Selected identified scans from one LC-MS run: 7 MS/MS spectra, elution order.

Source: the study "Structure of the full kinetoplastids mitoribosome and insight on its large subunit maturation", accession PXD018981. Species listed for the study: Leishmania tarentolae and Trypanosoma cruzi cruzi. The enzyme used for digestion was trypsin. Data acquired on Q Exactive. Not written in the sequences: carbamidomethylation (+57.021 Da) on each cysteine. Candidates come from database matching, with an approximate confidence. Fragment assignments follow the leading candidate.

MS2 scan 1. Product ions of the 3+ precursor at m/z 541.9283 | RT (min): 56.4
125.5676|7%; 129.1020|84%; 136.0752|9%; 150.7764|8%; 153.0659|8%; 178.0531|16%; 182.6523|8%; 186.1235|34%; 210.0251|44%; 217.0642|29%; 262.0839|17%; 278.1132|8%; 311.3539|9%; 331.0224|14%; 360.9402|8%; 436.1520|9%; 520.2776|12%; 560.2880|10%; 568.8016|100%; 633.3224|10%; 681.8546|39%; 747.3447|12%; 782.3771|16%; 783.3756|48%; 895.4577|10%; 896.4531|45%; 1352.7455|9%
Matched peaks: 520.2776 y9^2, 568.8016 y10^2 +P, 633.3224 y11^2 +E, 681.8546 y12^2 +P, 262.0839 b2 +M(ox)N, 560.2880 y10-NH3^2
Best candidate: M(ox)NPEPPTPGMPQRR (90%)
Stretches of unproven order: M1-N2, P6-R14

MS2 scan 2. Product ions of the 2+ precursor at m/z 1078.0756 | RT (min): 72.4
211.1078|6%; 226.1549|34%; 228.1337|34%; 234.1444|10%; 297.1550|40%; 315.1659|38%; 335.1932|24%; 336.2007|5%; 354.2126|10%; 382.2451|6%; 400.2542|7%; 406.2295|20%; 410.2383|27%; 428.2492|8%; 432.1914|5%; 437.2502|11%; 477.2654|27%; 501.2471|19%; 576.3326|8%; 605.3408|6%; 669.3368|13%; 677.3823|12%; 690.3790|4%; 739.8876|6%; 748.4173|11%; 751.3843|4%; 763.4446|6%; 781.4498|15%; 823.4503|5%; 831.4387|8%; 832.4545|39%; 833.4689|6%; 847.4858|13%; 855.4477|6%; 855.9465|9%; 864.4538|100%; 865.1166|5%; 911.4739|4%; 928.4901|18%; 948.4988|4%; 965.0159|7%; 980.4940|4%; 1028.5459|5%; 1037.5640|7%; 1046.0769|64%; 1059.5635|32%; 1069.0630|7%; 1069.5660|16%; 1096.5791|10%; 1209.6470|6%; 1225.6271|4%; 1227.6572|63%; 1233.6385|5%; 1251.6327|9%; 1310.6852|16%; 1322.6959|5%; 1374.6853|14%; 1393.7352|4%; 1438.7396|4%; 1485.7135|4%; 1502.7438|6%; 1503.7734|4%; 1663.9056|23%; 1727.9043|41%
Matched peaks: 234.1444 y2 +SK, 335.1932 y3 +T, 406.2295 y4 +A, 477.2654 y5 +A, 576.3326 y6 +V, 677.3823 y7 +T, 748.4173 y8 +A, 847.4858 y9 +V, 1059.5635 y11 +PD, 1227.6572 y13 +PA, 1374.6853 y14 +M(ox), 1502.7438 y15 +Q, 1727.9043 y17 +PK, 864.4538 y17^2, 1028.5459 y20^2 +QSI, 228.1337 b2 +VQ, 315.1659 b3 +S, 428.2492 b4 +I, 781.4498 b7 +PKQ, 928.4901 b8 +M(ox), 1096.5791 b10 +PA, 739.8876 b14^2, 1209.6470 y13-H2O, 1310.6852 y14-CH4SO, 1485.7135 y15-NH3, 1663.9056 y17-CH4SO, 832.4545 y17-CH4SO^2, 855.4477 y17-H2O^2, 855.9465 y17-NH3^2, 211.1078 b2-NH3, 297.1550 b3-H2O, 410.2383 b4-H2O, 763.4446 b7-H2O, 911.4739 b8-NH3, 831.4387 b16-NH3^2, 400.2542 a4, 1046.0769 p-CH4SO^2, 1069.0630 p-H2O^2, 1069.5660 p-NH3^2, 226.1549 int PK, 354.2126 int PKQ, 501.2471 int PKQM(ox), 669.3368 int PKQM(ox)PA
Best candidate: VQSIPKQM(ox)PAPDVATVAATSK (99%)
Stretches of unproven order: P5-K6, P9-A10, P11-D12, S20-K21

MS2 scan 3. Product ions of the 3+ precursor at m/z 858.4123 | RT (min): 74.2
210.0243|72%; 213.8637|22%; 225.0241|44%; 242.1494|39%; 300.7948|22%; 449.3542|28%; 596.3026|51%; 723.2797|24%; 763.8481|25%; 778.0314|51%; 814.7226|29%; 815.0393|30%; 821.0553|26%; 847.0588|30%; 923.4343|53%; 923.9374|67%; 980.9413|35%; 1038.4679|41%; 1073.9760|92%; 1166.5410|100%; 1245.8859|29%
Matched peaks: 596.3026 y9^2, 763.8481 y12^2 +GYD, 923.4343 y15^2 +GYV, 980.9413 y16^2 +D, 1038.4679 y17^2 +D, 1073.9760 y18^2 +A, 1166.5410 y20^2 +GK, 778.0314 y20^3, 242.1494 b2 +IQ, 923.9374 y15^2 iso1
Best candidate: IQGKADDGYVGYDSVPYHRYNR (90%)
Stretches of unproven order: I1-Q2, G3-K4, G8-V10, G11-D13, S14-R22

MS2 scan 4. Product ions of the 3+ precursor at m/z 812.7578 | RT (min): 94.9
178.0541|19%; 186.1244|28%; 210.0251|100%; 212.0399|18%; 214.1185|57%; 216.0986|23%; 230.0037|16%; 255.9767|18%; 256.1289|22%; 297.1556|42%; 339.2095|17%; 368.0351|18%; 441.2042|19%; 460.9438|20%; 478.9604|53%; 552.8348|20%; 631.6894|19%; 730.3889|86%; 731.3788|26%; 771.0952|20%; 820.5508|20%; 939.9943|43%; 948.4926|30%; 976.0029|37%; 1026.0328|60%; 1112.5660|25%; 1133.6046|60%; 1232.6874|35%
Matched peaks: 730.3889 y6, 948.4926 y8 +AF, 1133.6046 y10 +GK, 1232.6874 y11 +V, 939.9943 y19^2, 1026.0328 y21^2 +TA, 214.1185 b2 +VN, 297.1556 b3-H2O, 186.1244 a2, 216.0986 int NT
Best candidate: VNTATAGTASSGSVVGKAFPVCNLK (90%)
Source protein: Dihydrolipoamide acetyltransferase (ECC02_009508, A0A7J6XTZ5)
Organism: Trypanosoma cruzi
Stretches of unproven order: V1-N2, T3-A4, T5-A6, G7-V14, G16-K17, A18-F19, P20-K25

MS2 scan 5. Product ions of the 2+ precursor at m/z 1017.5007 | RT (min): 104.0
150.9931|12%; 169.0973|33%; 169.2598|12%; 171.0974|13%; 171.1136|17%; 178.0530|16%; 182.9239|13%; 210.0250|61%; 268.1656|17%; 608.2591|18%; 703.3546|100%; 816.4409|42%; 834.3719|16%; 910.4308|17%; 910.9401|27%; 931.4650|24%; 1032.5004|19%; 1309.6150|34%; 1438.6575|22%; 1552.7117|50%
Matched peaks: 703.3546 y6, 816.4409 y7 +I, 931.4650 y8 +D, 1032.5004 y9 +T, 1309.6150 y11 +NY, 1438.6575 y12 +E, 1552.7117 y13 +N, 910.4308 y16^2 +PAV, 169.0973 int PA, 171.1136 int AV, 268.1656 int PAV, 910.9401 y16^2 iso1
Best candidate: LTPAVNENYTDIPVSNMR (90%)
Stretches of unproven order: L1-T2, P3-V5, N8-Y9, P13-R18

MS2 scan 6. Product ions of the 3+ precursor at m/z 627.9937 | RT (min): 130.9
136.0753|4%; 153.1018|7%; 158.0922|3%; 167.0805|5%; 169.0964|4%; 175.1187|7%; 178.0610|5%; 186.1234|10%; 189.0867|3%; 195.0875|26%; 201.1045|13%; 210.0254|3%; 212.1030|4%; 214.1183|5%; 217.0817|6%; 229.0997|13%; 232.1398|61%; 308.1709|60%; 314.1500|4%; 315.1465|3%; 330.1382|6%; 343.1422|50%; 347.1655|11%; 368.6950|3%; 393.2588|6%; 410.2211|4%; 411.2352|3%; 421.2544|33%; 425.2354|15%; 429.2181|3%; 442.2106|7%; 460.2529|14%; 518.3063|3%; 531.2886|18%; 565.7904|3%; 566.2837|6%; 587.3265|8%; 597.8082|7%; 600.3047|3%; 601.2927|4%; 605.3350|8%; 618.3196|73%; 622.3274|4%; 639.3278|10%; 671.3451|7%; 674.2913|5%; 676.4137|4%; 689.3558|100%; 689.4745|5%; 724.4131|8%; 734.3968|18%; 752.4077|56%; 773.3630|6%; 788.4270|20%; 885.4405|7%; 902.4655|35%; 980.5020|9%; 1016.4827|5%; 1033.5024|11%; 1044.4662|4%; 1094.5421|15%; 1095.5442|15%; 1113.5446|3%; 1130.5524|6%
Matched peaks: 175.1187 y1 +R, 232.1398 y2 +G, 347.1655 y3 +D, 460.2529 y4 +I, 531.2886 y5 +A, 618.3196 y6 +S, 689.3558 y7 +A, 788.4270 y8 +V, 902.4655 y9 +N, 1033.5024 y10 +M, 1130.5524 y11 +P, 565.7904 y11^2, 195.0875 b2 +GH, 308.1709 b3 +L, 421.2544 b4 +L, 518.3063 b5 +P, 605.3350 b6 +S, 752.4077 b7 +F, 425.2354 b8^2 +P, 980.5020 b9 +M, 1094.5421 b10 +N, 158.0922 y1-NH3, 330.1382 y3-NH3, 600.3047 y6-H2O, 601.2927 y6-NH3, 671.3451 y7-H2O, 885.4405 y9-NH3, 1016.4827 y10-NH3, 1113.5446 y11-NH3, 587.3265 b6-H2O, 734.3968 b7-H2O, 393.2588 a4, 724.4131 a7, 186.1234 int NV-CO, 201.1045 int PM-CO, 214.1183 int NV, 229.0997 int PM, 343.1422 int PMN, 442.2106 int PMNV, 674.2913 int PSFPMN, 1095.5442 b10 iso1
Best candidate: GHLLPSFPMNVASAIDGR (99%)
Stretches of unproven order: G1-H2

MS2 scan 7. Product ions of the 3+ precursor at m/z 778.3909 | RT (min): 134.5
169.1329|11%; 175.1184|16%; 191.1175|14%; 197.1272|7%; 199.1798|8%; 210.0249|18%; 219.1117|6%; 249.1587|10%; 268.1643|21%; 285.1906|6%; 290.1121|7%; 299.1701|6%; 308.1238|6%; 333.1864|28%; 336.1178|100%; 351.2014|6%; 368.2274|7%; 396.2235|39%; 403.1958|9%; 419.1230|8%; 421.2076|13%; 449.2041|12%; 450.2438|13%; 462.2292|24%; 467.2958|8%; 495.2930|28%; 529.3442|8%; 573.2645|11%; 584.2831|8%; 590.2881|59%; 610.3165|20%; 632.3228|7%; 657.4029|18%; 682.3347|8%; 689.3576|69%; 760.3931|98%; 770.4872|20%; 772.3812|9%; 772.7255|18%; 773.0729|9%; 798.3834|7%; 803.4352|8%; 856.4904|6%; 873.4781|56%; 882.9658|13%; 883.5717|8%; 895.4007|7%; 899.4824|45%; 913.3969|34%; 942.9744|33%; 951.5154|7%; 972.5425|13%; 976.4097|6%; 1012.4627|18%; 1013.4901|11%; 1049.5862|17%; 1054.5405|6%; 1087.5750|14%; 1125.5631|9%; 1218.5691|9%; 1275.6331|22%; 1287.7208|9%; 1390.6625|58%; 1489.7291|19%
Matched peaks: 175.1184 y1 +R, 333.1864 y3 +GT, 462.2292 y4 +E, 590.2881 y5 +Q, 689.3576 y6 +V, 760.3931 y7 +A, 873.4781 y8 +L, 972.5425 y9 +V, 1087.5750 y10 +D, 1275.6331 y12 +GM, 1390.6625 y13 +D, 1489.7291 y14 +V, 942.9744 y18^2, 336.1178 b3 +GDY, 449.2041 b4 +I, 573.2645 y5-NH3, 308.1238 a3, 421.2076 a4, 772.3812 p-H2O^3, 268.1643 int IPG, 299.1701 int GLQ, 396.2235 int PGLQ, 419.1230 int DGMD, 495.2930 int PGLQV, 610.3165 int PGLQVD
Best candidate: GDYIPGLQVDGMDVLAVQEGTR (90%)
Stretches of unproven order: G1-Y3, P5-Q8, G11-M12, G20-T21